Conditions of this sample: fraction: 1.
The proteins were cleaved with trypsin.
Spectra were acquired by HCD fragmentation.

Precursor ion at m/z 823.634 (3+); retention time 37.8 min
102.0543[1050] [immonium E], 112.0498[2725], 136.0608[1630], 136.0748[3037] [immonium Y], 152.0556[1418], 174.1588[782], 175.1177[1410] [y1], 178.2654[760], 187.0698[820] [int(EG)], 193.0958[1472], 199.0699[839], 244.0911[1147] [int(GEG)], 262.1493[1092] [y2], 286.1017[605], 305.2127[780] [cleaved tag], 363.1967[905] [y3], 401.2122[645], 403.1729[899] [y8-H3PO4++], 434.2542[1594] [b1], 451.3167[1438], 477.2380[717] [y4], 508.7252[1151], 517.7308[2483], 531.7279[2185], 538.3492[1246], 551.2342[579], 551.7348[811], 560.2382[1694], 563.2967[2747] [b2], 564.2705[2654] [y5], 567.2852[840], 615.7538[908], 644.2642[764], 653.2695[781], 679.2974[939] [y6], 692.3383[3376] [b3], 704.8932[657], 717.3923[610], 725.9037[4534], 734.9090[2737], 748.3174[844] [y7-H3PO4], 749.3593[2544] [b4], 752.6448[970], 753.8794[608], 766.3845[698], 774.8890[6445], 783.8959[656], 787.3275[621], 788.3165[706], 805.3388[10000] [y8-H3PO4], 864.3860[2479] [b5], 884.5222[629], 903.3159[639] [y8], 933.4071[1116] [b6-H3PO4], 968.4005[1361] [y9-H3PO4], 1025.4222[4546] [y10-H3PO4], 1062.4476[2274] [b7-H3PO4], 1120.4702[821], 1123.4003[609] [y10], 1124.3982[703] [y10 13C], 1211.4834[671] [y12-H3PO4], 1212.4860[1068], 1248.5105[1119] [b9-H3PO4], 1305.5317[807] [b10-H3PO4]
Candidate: (tmtpro)-EEEGDS(ph)EGEGYGS(ph)DSNTSR
Reliability: high, 98%
Alternative assignments: n/a
Mods: a TMTpro tag on the N-terminus, phosphorylation on S6 and phosphorylation on S13 | Chemical formula: C84[13C]7H140N24[15N]2O50P2 | Matched intensity: 53% | Bond coverage: 13 of 18 | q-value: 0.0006 | Measured neutral mass: 2467.880 Da | Residues whose order the peaks leave open: S6-E9, G10-Y11, G12-S13